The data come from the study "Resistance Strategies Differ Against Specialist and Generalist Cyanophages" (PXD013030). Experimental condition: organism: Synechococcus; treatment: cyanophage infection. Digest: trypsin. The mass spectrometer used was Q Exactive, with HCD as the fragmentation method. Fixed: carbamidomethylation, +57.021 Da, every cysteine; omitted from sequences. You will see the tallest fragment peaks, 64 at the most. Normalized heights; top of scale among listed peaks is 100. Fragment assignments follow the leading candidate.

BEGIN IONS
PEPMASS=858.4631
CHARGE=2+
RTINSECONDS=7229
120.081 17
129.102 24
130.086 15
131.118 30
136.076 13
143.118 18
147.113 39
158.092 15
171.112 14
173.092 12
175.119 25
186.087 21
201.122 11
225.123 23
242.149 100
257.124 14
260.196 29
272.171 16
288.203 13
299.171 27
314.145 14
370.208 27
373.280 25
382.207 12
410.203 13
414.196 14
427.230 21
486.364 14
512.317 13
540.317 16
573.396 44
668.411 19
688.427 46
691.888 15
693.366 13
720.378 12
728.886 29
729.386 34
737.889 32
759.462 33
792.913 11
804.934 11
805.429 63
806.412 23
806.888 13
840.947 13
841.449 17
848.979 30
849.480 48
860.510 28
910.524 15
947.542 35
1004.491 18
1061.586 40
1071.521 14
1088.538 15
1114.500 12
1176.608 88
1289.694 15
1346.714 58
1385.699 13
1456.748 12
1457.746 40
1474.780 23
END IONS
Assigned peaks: 147.11 y1 +K, 260.20 y2 +I, 373.28 y3 +L, 486.36 y4 +I, 573.40 y5 +S, 688.43 y6 +N[Deamidated], 759.46 y7 +A, 860.51 y8 +T, 947.54 y9 +S, 1061.59 y10 +N, 1176.61 y11 +D, 1289.69 y12 +I, 1346.71 y13 +G, 1474.78 y14 +Q, 737.89 y14^2, 242.15 b2 +LQ, 370.21 b3 +Q, 427.23 b4 +G, 540.32 b5 +I, 129.10 y1-H2O, 130.09 y1-NH3, 1457.75 y14-NH3, 728.89 y14-H2O^2, 792.91 y15-H2O^2, 225.12 b2-NH3, 410.20 b4-NH3, 512.32 a5, 143.12 int(GI-CO), 158.09 int(QG-CO), 171.11 int(GI), 173.09 int(TA), 186.09 int(QG), 201.12 int(SI), 257.12 int(QQ), 299.17 int(QGI), 314.15 int(QQG), 414.20 int(QGID), 729.39 y14-H2O^2+i
Proposed peptide: LQQGIDNSTAN[Deamidated]SILIK
Est. probability: 99%
Mods: deamidation on N11 | Theoretical neutral mass: 1714.9101 Da | Bonds covered: 14 of 15 | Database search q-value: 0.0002 | Precursor neutral mass: 1714.912 Da | Residues the ladder does not order: L1-Q2